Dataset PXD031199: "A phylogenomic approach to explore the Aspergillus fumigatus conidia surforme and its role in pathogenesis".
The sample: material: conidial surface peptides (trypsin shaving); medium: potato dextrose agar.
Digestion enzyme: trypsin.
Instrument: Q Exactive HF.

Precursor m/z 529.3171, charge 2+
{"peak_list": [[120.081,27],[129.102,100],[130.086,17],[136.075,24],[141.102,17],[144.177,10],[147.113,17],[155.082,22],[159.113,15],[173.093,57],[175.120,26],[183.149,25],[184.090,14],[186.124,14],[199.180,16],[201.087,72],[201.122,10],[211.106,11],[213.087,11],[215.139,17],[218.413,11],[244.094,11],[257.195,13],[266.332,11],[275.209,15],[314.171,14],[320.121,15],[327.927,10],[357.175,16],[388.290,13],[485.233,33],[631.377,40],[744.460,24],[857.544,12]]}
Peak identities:
* 129.10 = y1-H2O
* 130.09 = y1-NH3
* 147.11 = y1
* 173.09 = a2
* 201.09 = b2
* 244.09 = internal-GDA
* 257.20 = y2-H2O
* 275.21 = y2
* 314.17 = b3
* 357.18 = internal-IGDA
* 388.29 = y3
* 631.38 = y6
* 744.46 = y7
* 857.54 = y8
Best candidate: AELIGDAIKK
Match confidence: high
Also possible: none in contention
Mods: none
Elemental formula: C47H84N12O15
Monoisotopic mass: 1056.6179 Da
Share of listed intensity explained: 55%
Bonds covered: 6 of 9
Observed mass: 1056.620 Da
Stretches of unproven order: A1-E2, G5-A7